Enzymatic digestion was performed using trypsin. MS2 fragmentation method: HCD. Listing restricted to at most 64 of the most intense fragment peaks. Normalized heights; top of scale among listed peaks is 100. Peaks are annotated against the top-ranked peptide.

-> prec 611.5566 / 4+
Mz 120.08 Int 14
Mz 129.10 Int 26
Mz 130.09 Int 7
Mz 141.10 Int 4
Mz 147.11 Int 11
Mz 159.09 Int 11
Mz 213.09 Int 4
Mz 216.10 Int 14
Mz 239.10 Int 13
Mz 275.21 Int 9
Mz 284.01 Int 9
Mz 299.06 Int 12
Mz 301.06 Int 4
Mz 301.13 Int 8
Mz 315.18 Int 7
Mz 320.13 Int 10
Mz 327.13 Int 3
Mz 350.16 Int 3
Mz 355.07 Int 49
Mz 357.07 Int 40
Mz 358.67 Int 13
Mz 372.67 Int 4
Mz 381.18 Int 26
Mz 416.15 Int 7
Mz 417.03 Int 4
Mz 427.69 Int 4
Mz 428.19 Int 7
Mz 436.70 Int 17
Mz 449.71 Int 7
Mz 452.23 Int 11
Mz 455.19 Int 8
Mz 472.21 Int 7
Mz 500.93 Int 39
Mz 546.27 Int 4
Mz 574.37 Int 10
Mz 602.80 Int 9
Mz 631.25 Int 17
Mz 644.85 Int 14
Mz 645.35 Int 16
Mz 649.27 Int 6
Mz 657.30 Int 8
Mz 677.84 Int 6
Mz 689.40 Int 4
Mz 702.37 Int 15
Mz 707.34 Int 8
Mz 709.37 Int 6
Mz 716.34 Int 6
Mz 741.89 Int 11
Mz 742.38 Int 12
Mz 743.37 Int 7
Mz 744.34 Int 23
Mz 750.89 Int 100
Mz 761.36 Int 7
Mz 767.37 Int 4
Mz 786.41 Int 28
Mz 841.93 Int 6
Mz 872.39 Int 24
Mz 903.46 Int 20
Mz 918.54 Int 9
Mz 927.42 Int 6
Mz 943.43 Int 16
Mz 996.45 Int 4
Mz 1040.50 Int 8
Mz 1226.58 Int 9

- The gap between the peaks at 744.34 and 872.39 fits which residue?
  Subtraction gives 128.05, which matches the residue mass of glutamine (Q) (128.06).

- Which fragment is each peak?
  y1-18 = 129.10 | y1-17 = 130.09 | y1 = 147.11 | immonium W = 159.09 | int(PD) = 213.09 | b2 = 216.10 | y2 = 275.21 | int(YH) = 301.13 | int(WK) = 315.18 | int(PDN) = 327.13 | b6^2 = 372.67 | int(YHD) = 416.15 | b7-18^2 = 427.69 | b7-17^2 = 428.19 | b7^2 = 436.70 | int(PDNQ) = 455.19 | b8^2 = 472.21 | y12^3 = 500.93 | y4 = 574.37 | b5 = 631.25 | y10^2 = 644.85 | y10^2+i = 645.35 | y5 = 689.40 | y11^2 = 702.37 | a6 = 716.34 | y12-18^2 = 741.89 | y12-17^2 = 742.38 | y18^3 = 743.37 | b6 = 744.34 | y12^2 = 750.89 | y13^2 = 786.41 | y14-17^2 = 841.93 | b7 = 872.39 | y7 = 918.54 | b8 = 943.43

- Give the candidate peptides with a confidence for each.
  SQYHDLQAPDNQQTKDIWKK - firm, 99%

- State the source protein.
  SH2 domain-containing protein 4A (SH2D4A, Q9H788), residues 129 to 148.

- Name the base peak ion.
  mz=750.89; ion=y12^2; description=the last 12 residues (PDNQQTKDIWKK), charge 2+